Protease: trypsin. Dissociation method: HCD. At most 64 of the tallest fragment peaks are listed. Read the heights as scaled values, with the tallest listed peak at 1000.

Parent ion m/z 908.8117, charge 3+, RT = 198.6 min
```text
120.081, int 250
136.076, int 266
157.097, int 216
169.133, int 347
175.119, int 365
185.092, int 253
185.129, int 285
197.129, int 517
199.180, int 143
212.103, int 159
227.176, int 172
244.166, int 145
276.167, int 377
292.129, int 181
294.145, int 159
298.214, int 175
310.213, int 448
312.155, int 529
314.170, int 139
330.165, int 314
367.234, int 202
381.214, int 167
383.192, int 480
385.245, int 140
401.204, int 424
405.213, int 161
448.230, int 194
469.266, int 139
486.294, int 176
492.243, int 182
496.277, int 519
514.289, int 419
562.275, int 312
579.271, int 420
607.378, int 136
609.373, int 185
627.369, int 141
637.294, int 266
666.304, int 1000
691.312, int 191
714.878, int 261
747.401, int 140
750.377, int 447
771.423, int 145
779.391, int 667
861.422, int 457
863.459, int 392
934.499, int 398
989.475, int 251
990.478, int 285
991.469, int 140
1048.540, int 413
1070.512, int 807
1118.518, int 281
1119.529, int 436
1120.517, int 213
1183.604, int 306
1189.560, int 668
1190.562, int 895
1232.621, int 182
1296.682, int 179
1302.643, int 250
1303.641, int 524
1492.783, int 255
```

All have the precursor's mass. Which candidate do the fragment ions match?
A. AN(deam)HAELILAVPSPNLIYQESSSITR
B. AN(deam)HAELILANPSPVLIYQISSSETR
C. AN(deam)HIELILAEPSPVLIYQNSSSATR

B; AN(deam)HAELILANPSPVLIYQISSSETR.

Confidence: 0.99
Annotated peaks:
ion	m/z
y1+	175.119
y2+	276.167
y3+	405.213
y4+	492.243
y5+	579.271
y6+	666.304
y7+	779.391
y9+	1070.512
y10+	1183.604
y11+	1296.682
y13+	1492.783
b6+	637.294
b7+	750.377
b8+	863.459
b9+	934.499
b10+	1048.540
b12+	1232.621
b14++	714.878
b15++	771.423
internal ILA	298.214
internal PVL	310.213
internal AEL	314.170
internal PSPV	381.214
internal PSPVLI	607.378
Y immonium	136.076